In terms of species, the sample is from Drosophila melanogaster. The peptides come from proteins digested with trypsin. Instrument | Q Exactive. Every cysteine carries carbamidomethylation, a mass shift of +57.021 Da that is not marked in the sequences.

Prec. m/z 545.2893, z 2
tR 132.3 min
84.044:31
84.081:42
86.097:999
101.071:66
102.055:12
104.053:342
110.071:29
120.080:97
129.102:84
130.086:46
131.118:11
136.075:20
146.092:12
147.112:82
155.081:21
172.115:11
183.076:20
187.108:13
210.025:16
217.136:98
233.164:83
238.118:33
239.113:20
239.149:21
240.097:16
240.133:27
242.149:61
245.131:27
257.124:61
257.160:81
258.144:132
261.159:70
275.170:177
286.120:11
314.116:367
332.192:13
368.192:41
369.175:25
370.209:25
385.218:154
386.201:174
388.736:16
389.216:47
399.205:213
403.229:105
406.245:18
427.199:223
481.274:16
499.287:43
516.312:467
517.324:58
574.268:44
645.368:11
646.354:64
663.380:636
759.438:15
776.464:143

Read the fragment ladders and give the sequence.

For the precursor at m/z 545.2893 in charge state 2+, the neutral mass is 1088.564 Da.

y ions: C-terminus first, starting mass water plus a proton (19.018):
y1 147.112: +128.094 = K
y2 275.170: +128.058 = Q
y3 403.229: +128.059 = Q
y4 516.312: +113.083 = L/I
y5 663.380: +147.068 = F
y6 776.464: +113.084 = L/I
Taking the last y ion from MH+ leaves 313.11 = a gap (residues unknown)

b ions in order from the N-terminus, measured from a proton (1.007):
b? 183.076: +182.069 = a gap (residues unknown)
b? 314.116: +131.040 = M
b? 427.199: +113.083 = L/I
b? 574.268: +147.069 = F

Putting the steps together: (182.069 Da)MLFLQQK. This is not a full sequence. L = Leu or Ile.

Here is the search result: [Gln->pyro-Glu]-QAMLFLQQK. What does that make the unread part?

[Gln->pyro-Glu]-QA weighs 182.069, for the gap of 182.069.
Whole peptide: calculated 1088.569 Da, measured 1088.564.

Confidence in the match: 99%
Peak annotations:
84.044	a1
84.081	K-NH3 immonium
86.097	L/I immonium
101.071	Q immonium
104.053	M immonium
120.080	F immonium
129.102	y1-H2O
130.086	y1-NH3
147.112	y1
155.081	a2
183.076	b2
217.136	int ML-CO
233.164	int LF-CO
242.149	int LQ
245.131	int ML
257.124	int QQ
257.160	y2-H2O
258.144	y2-NH3
261.159	int LF
275.170	y2
286.120	a3
314.116	b3
332.192	y5(2+)
370.209	int LQQ
385.218	y3-H2O
386.201	y3-NH3
388.736	y6(2+)
389.216	int FLQ
399.205	a4
403.229	y3
427.199	b4
499.287	y4-NH3
516.312	y4
574.268	b5
646.354	y5-NH3
663.380	y5
759.438	y6-NH3
776.464	y6